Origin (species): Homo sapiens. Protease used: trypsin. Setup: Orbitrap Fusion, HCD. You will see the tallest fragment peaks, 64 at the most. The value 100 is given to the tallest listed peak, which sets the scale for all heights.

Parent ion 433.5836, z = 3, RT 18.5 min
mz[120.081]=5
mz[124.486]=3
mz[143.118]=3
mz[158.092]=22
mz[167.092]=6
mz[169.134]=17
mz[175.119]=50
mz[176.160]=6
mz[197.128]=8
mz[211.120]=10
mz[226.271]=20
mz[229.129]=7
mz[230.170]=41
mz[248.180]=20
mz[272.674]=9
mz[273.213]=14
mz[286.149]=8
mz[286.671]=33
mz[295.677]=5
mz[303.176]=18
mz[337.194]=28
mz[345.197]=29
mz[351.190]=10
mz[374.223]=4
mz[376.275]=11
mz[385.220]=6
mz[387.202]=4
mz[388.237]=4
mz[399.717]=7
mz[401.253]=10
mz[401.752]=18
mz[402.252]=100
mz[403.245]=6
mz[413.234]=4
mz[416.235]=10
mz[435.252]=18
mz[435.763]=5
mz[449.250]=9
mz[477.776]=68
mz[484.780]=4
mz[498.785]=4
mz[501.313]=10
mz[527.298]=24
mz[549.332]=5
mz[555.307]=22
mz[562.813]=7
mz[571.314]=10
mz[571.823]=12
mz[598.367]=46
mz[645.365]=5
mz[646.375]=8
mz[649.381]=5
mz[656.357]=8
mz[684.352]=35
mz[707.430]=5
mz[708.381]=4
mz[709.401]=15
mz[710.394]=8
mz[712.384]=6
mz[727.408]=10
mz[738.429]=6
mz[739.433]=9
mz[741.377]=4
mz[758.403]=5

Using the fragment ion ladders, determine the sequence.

Precursor m/z 433.5836, charge 3+, neutral mass 1297.729 Da.

Reading the y ions from the C-terminus, with water plus a proton (19.018) as the start:
y1 175.119: +156.101 = R
y(n) 303.176: +128.057 = a gap, perhaps Q, or A + G
y(n) 402.252: +99.076 = V
y(n) 501.313: +99.061 = V
y(n) 598.367: +97.054 = P
y(n) 727.408: +129.041 = E
MH+ exceeds the last y ion by 571.33, corresponding to a gap, perhaps R + W, after taking off the terminal +229.16

b ladder, starting at 1.007 for a proton, read from the N-terminus:
b1 345.197: +344.190 = D with the terminal +229.16
b2 416.235: +71.038 = A

Across the two ladders, b 416.235 to the complement of y 727.408: 156.10 = R

So far the sequence reads (tmt)-DAREPVV<128.057>R, with masses in place of the unread parts.

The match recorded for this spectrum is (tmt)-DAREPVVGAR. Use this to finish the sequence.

The gap of 128.057 is GA, calculated 128.059.
The peptide's calculated mass is 1297.731 Da.

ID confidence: 99%
Peaks accounted for:
  402.252 y(4)
  477.776 y(9)++
  175.119 y(1)
  598.367 y(6)
  230.170 cleaved tag
  684.352 b(4)-NH3
  286.671 b(3)++
  345.197 b(1)
  527.298 b(8)++
  555.307 b(3)-NH3
  158.092 y(1)-NH3
  303.176 y(3)
  169.134 PV-CO internal
  709.401 y(7)-H2O
  501.313 y(5)
  351.190 b(4)++
  416.235 b(2)
  727.408 y(7)
  449.250 b(6)++
  197.128 PV internal
  286.149 y(3)-NH3
  562.813 b(9)++
  399.717 b(5)++
  229.129 y(2)-NH3
  385.220 y(4)-NH3
  498.785 b(7)++
  388.237 a(2)